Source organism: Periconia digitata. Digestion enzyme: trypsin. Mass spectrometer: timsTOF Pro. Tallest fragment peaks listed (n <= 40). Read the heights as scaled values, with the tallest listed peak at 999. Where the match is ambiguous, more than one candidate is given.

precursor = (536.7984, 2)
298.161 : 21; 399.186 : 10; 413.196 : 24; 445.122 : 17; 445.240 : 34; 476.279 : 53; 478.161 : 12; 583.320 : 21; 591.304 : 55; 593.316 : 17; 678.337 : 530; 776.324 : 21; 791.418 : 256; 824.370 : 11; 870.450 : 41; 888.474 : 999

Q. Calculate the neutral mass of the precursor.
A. Take the m/z, subtract 1.00728, multiply what remains by 2, and you get 1071.582 Da.

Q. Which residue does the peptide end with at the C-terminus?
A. Residue: arginine (R).

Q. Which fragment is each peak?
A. 476.279: y4 | 591.304: y5 | 678.337: y6 | 791.418: y7 | 888.474: y8

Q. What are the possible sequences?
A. AIPLSDITSR
Reliability: very high, 99%

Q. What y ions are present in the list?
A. y4, y5, y6, y7 and y8.

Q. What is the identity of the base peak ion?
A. What appears at m/z 888.474 is y8, namely the last 8 residues (PLSDITSR), charge 1+.